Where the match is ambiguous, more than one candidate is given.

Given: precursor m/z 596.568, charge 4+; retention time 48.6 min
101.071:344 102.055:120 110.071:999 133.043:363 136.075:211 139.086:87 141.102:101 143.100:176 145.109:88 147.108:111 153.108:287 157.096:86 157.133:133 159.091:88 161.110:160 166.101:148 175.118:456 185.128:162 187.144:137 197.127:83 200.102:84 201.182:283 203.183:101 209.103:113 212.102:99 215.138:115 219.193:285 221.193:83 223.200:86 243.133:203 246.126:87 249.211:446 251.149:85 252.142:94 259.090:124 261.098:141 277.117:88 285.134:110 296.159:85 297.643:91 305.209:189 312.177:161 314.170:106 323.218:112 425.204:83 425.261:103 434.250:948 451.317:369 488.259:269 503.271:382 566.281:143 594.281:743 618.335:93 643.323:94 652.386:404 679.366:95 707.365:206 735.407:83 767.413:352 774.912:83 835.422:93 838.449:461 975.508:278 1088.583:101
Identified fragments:
| m/z | ion |
|---|---|
| 101.07 | Imm-Q |
| 102.06 | Imm-E |
| 110.07 | Imm-H |
| 133.04 | Imm-C(cam) |
| 157.13 | int(AL-CO) |
| 175.12 | y1 |
| 185.13 | int(AL) |
| 200.10 | int(QA) |
| 209.10 | int(HA) |
| 215.14 | int(LE-CO) |
| 243.13 | int(LE) |
| 251.15 | int(LH) |
| 277.12 | int(EF) |
| 296.16 | int(ALE-H2O) |
| 305.21 | cleaved tag |
| 312.18 | y2 |
| 314.17 | int(ALE) |
| 425.26 | y3 |
| 434.25 | b1 |
| 488.26 | y8++ |
| 566.28 | a2 |
| 594.28 | b2 |
| 618.34 | y10++ |
| 652.39 | y5 |
| 679.37 | a3 |
| 707.37 | b3 |
| 767.41 | y6 |
| 774.91 | y13++ |
| 835.42 | b4 |
| 838.45 | y7 |
| 975.51 | y8 |
| 1088.58 | y9 |
Call: (+304.21)-EC(+57.02)LQALEFLHAN(+0.98)QVIHR
P(correct): 98%
Modified residues: an iTRAQ 8-plex tag on the N-terminus, carbamidomethylation on C2 and deamidation on N12
Elemental formula: C98[13C]7H167N30[15N]O30S
Monoisotopic mass: 2382.2421 Da
Share of listed intensity explained: 62%
Cleavages seen: 13 of 16
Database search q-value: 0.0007
Residues the ladder does not order: A5-E7, Q13-V14

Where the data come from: Digestion protease: trypsin. These spectra were measured on Q Exactive.